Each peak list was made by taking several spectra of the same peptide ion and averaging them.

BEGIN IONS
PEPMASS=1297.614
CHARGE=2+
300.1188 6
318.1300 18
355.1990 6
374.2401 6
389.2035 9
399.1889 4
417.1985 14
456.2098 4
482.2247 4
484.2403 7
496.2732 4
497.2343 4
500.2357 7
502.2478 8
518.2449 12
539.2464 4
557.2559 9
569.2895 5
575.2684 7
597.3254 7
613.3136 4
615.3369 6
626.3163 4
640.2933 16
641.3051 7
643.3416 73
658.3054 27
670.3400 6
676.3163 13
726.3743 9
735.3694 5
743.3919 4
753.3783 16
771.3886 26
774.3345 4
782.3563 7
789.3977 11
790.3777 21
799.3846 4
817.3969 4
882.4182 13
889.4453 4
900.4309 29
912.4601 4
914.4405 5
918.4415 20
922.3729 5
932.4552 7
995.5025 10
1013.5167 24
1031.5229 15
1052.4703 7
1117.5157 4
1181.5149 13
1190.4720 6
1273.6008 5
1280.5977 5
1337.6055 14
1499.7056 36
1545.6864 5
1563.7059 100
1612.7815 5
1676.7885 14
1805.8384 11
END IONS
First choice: TTDVTGTIELPEGVEM(+31.99)VM(+15.99)PGDNIK - 99%
Modified residues: dioxidation on M16 and oxidation on M18
Elemental formula: C108H180N26O43S2
Theoretical neutral mass: 2593.2139 Da
Stretches of unproven order: T1-D3, P11-E12, P19-D21, N22-K24
What each peak is:
300.12,b(3)-H2O
318.13,b(3)
374.24,y(3)
389.20,a(4)
399.19,b(4)-H2O
417.20,b(4)
497.23,int. PGDNI
500.24,b(5)-H2O
518.24,b(5)
557.26,b(6)-H2O
575.27,b(6)
626.32,y(6)-NH3
643.34,y(6)
658.31,b(7)-H2O
676.32,b(7)
726.37,y(7)-CH4SO
771.39,b(8)-H2O
782.36,y(14)²⁺
789.40,b(8)
790.38,y(7)
889.45,y(8)
900.43,b(9)-H2O
918.44,b(9)
1013.52,b(10)-H2O
1031.52,b(10)
1052.47,y(9)
1117.52,y(10)-CH4SO
1181.51,y(10)
1273.60,y(12)-CH4SO
1280.60,y(11)
1337.61,y(12)
1499.71,y(14)-CH4SO
1545.69,y(14)-H2O
1563.71,y(14)
1612.78,y(15)-CH4SO
1676.79,y(15)
1805.84,y(16)

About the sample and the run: Organism(s): Escherichia coli. Fragmentation: HCD.